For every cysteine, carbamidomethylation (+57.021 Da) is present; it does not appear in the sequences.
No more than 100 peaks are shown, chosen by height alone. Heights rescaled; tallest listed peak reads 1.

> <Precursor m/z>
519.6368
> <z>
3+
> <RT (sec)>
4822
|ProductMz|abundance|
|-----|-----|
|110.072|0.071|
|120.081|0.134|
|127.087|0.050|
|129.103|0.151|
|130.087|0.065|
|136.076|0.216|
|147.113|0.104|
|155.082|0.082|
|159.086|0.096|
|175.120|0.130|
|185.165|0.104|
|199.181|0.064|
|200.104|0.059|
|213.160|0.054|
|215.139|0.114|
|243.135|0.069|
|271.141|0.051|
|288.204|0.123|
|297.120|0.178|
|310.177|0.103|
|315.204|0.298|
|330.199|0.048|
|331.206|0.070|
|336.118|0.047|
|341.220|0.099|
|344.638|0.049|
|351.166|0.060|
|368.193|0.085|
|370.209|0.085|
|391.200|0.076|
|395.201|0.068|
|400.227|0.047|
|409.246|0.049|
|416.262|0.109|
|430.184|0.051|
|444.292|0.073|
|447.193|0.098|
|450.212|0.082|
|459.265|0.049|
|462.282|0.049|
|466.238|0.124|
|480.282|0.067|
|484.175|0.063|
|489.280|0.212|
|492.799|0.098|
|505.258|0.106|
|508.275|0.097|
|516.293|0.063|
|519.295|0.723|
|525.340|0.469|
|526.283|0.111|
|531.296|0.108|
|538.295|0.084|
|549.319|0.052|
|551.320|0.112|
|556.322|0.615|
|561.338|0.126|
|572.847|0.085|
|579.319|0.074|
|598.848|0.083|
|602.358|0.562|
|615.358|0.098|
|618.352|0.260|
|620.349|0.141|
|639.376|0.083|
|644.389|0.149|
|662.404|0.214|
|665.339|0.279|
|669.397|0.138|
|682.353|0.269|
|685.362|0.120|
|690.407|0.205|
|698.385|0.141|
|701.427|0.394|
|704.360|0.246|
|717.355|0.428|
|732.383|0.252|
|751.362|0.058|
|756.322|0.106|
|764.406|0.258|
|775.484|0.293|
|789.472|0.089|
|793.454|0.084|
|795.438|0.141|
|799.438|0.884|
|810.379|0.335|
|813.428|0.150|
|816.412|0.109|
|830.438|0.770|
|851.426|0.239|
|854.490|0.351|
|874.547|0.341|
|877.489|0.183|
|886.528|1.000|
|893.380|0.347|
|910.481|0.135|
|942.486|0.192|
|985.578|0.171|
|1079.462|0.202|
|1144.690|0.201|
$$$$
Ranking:
  QANVAAQVLHPLPAK, 99%
Molecular formula: C70H117N21O19 | Intensity explained: 22% | Precursor neutral mass: 1555.889 Da
What each peak is: 110.072 = imm(H), 129.103 = y1-H2O, 130.087 = y1-NH3, 147.113 = y1, 200.104 = b2, 271.141 = internal AAQ, 297.120 = b3-NH3, 315.204 = y3, 341.220 = internal QVL, 370.209 = internal VAAQ, 395.201 = b4-H2O, 466.238 = b5-H2O, 508.275 = b10-NH3²⁺, 525.340 = y5, 572.847 = y11²⁺, 662.404 = y6, 665.339 = b7-H2O, 764.406 = b8-H2O, 775.484 = y7, 874.547 = y8, 877.489 = b9-H2O, 985.578 = y9-NH3, 1144.690 = y11

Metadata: Species listed for the study: Homo sapiens and Toxoplasma gondii RH. Proteolysis: trypsin. Acquisition was done on Q Exactive HF.